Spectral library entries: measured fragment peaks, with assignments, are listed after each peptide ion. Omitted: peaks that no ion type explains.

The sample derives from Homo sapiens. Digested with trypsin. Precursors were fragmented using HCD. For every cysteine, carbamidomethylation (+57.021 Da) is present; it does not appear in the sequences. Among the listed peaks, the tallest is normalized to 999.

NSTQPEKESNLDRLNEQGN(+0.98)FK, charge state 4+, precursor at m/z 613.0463
174.087 185 a2
199.107 72 PE-CO internal
202.082 186 b2
212.103 59 TQ-H2O internal
227.102 92 PE internal
230.113 122 TQ internal
285.119 84 b3-H2O
294.181 257 y2
355.197 50 PEK internal
466.228 56 y4
553.782 68 y9(2+)
598.299 55 y15(3+)
608.791 51 prec-NH3(4+)
611.295 88 y10(2+)
667.837 87 y11(2+)
673.663 999 y17(3+)
724.858 90 y12(2+)
750.031 111 y19(3+)
768.373 247 y13(2+)
779.042 157 y20(3+)
832.896 193 y14(2+)
896.943 172 y15(2+)
961.464 101 y16(2+)
1001.480 58 y17-NH3(2+)
1009.991 427 y17(2+)
Certainty: highly likely